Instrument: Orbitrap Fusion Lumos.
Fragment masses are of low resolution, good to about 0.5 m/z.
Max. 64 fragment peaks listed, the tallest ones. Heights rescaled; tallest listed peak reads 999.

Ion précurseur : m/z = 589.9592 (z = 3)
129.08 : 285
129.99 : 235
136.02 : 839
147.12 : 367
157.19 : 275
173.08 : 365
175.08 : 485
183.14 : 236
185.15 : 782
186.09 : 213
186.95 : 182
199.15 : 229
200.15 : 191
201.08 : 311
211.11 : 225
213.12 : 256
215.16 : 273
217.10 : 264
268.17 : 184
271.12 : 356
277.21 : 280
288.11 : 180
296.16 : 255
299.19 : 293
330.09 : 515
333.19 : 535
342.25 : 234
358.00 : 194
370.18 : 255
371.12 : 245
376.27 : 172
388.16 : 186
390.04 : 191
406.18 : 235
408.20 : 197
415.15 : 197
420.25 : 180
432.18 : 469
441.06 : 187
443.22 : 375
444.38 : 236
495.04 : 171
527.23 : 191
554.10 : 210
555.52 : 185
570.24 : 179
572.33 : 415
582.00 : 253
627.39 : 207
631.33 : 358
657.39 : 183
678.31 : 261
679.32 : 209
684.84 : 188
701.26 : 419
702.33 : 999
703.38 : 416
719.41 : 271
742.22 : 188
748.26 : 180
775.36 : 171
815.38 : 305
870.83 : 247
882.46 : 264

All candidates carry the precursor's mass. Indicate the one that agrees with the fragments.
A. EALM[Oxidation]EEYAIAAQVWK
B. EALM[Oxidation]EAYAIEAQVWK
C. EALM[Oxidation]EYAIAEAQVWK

A, i.e. EALM[Oxidation]EEYAIAAQVWK.

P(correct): 0.99
Annotation:
y1-H2O: 129.08
imm Y: 136.02
y1: 147.12
a2: 173.08
b2-H2O: 183.14
b2: 201.08
b3-H2O: 296.16
y2: 333.19
y7^2: 408.20
y3: 432.18
y5: 631.33
b6-H2O: 701.26
y6: 702.33
y6 isotope: 703.38
y7: 815.38
b7: 882.46